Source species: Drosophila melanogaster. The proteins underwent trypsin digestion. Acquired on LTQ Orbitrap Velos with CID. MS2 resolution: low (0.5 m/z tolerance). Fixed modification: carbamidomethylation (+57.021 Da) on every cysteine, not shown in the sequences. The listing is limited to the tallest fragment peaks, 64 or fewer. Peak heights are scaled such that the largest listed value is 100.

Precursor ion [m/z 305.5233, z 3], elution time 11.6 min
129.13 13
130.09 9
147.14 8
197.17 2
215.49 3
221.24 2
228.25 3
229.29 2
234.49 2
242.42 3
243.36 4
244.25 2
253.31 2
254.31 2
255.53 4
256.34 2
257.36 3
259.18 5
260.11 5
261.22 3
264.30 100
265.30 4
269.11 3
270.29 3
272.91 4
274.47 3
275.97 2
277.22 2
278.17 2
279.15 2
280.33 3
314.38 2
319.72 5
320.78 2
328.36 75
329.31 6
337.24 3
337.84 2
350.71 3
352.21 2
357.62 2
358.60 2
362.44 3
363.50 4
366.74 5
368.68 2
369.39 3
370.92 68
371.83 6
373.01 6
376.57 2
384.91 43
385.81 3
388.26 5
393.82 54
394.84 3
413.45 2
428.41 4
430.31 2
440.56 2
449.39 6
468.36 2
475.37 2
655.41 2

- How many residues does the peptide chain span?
  A total of 7 residues.

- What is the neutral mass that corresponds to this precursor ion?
  Neutral mass = 3 × (m/z − 1.00728) = 913.548 Da.

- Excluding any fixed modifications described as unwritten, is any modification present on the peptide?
  No modifications to list.

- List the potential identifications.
  * QQRNKLK (confident)

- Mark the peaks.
    129.13 y1-H2O or b2^2
  147.14 y1
  264.30 b4^2
  328.36 b5^2
  384.91 b6^2
  388.26 y3
  393.82 y6^2

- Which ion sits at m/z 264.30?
  The signal at m/z 264.30 corresponds to b4^2, namely the first 4 residues (QQRN), charge 2+.

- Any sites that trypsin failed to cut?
  Missed cleavage count: 2; located after R3 and K5.

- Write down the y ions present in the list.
  y1, y3 and y6.